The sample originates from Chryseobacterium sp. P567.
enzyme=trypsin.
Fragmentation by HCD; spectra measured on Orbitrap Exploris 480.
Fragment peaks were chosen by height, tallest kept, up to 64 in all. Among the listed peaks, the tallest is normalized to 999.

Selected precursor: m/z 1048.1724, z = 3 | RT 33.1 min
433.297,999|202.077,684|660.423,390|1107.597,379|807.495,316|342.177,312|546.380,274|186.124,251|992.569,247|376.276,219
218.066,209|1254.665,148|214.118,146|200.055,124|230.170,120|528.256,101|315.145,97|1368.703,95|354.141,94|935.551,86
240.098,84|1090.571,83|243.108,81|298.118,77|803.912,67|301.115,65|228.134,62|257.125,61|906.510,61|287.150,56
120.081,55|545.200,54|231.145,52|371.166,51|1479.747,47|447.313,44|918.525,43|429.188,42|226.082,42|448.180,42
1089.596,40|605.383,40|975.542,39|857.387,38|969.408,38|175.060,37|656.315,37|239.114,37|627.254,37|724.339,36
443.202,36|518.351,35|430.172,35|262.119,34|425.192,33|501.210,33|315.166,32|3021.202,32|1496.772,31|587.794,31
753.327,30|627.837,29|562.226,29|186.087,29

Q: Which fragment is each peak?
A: {"376.276": "y1", "433.297": "y2", "546.380": "y3", "660.423": "y4", "807.495": "y5", "1107.597": "y8", "1254.665": "y9", "627.837": "y9^2", "1368.703": "y10", "1496.772": "y11", "214.118": "b2", "342.177": "b3", "528.256": "b4", "656.315": "b5", "857.387": "b7", "918.525": "y6-18", "975.542": "y7-18", "1089.596": "y8-18", "1090.571": "y8-17", "1479.747": "y11-17", "803.912": "y12-18^2", "753.327": "b6-17", "969.408": "b8-17", "186.124": "a2", "228.134": "int(VQ)", "243.108": "int(QN)", "257.125": "int(QQ)", "262.119": "int(NF)", "287.150": "int(QW-28)", "301.115": "int(NGE)", "315.145": "int(QW)", "315.166": "int(SVQ)", "371.166": "int(QQN)", "429.188": "int(WQN)", "443.202": "int(QWQ)", "448.180": "int(FNGE)", "120.081": "imm. F", "230.170": "whole tag"}

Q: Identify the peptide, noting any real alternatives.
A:
  NVQWQNSEASSTSVQQNFNGEFNIGK(+229.16) (prob. 0.99)